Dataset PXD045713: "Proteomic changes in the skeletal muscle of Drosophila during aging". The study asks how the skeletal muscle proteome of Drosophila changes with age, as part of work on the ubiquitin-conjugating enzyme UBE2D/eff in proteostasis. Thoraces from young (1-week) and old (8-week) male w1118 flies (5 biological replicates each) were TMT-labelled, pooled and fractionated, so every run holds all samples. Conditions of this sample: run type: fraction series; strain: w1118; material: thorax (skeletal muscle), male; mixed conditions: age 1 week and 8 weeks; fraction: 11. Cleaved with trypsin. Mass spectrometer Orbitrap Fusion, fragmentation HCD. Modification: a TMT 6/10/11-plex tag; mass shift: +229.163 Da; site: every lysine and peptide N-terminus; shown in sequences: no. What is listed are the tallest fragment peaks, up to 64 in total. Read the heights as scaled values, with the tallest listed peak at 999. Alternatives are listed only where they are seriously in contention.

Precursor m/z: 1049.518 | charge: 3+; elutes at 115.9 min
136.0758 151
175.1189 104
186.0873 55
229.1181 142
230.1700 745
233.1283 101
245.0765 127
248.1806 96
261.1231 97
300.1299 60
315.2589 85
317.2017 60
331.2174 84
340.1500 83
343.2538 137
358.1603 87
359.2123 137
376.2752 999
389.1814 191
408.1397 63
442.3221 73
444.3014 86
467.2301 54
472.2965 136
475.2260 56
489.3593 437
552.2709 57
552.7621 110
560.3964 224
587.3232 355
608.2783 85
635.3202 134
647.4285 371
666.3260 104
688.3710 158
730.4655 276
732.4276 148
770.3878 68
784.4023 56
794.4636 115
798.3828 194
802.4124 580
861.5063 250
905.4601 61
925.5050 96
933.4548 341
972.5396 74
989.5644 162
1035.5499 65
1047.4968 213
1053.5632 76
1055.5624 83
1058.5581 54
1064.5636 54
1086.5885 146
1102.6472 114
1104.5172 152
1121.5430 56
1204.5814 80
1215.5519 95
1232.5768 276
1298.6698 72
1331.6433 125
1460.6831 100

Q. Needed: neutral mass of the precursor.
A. 3145.532 Da; that is (m/z − 1.00728) times 3.

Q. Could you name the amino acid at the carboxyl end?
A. That is lysine (K).

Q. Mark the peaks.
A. {"y1+": 376.2752, "y2+": 489.3593, "y3+": 560.3964, "y4+": 647.4285, "y5+": 794.4636, "y6+": 925.5050, "y7+": 1053.5632, "b1+": 359.2123, "b2+": 472.2965, "b3+": 587.3232, "b4+": 688.3710, "b5+": 802.4124, "b6+": 933.4548, "b7+": 1047.4968, "b8+": 1104.5172, "b9+": 1232.5768, "b10+": 1331.6433, "b11+": 1460.6831, "y5-CH4SO+": 730.4655, "y6-CH4SO+": 861.5063, "y7-CH4SO+": 989.5644, "y7-H2O+": 1035.5499, "y8-CH4SO+": 1102.6472, "b5-H2O+": 784.4023, "b9-NH3+": 1215.5519, "a1+": 331.2174, "a2+": 444.3014, "a6+": 905.4601, "a9+": 1204.5814, "int. GQ": 186.0873, "int. ID": 229.1181, "int. DE": 245.0765, "int. NGQ": 300.1299, "int. ELD-H2O": 340.1500, "int. ELD": 358.1603, "int. DEY": 408.1397, "imm Y": 136.0758, "intact tag": 230.1700}

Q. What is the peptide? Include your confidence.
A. EIDTNMNGQVELDEYLQMM[Oxidation]SAIK 95%